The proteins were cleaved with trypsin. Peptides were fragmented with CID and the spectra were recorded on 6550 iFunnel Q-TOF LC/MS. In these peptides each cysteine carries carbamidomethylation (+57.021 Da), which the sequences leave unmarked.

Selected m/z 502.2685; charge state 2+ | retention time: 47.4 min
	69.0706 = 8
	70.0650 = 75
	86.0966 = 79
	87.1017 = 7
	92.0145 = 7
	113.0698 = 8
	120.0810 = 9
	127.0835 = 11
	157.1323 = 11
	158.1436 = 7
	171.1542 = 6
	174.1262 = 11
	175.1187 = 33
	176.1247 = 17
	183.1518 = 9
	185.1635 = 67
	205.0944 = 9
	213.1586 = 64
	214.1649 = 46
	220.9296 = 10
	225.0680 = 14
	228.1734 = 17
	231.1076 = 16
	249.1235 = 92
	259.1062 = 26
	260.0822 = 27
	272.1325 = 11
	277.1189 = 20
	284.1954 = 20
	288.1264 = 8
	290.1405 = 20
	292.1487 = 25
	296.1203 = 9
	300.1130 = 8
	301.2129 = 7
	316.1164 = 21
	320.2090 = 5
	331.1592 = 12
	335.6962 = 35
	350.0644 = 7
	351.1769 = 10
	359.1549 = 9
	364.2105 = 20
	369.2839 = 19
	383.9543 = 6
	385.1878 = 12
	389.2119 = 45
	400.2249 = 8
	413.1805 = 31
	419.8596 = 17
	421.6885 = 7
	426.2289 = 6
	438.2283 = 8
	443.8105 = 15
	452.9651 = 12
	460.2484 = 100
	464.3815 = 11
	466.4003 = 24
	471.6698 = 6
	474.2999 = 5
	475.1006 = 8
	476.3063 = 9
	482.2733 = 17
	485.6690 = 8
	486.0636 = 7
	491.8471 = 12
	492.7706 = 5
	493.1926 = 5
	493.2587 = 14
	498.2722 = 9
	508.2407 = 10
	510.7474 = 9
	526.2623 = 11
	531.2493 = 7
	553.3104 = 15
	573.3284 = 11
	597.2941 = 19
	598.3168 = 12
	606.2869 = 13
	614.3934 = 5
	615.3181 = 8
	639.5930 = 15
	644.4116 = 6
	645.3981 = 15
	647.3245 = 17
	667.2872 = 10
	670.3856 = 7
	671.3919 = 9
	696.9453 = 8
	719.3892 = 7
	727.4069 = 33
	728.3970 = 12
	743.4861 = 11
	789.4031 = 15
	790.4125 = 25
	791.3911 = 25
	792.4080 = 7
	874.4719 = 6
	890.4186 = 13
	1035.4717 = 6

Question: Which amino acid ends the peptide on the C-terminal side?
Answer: Arginine, written R.

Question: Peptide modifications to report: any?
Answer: No modifications to list.

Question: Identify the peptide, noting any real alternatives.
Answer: EFGPLAVDR, very likely, 90%

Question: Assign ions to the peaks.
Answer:
immonium P 70.0650
immonium L/I 86.0966
immonium L/I isotope 87.1017
immonium F 120.0810
y1+ 175.1187
int. FG 205.0944
a2+ 249.1235
b2-H2O+ 259.1062
y2-H2O+ 272.1325
b2+ 277.1189
int. LAV 284.1954
y2+ 290.1405
y6++ 335.6962
y7++ 364.2105
y3+ 389.2119
b4-H2O+ 413.1805
y4+ 460.2484
p-H2O++ 493.2587
b5-H2O+ 526.2623
y5+ 573.3284
b6-H2O+ 597.2941
b6+ 615.3181
y6+ 670.3856
y7+ 727.4069
y8+ 874.4719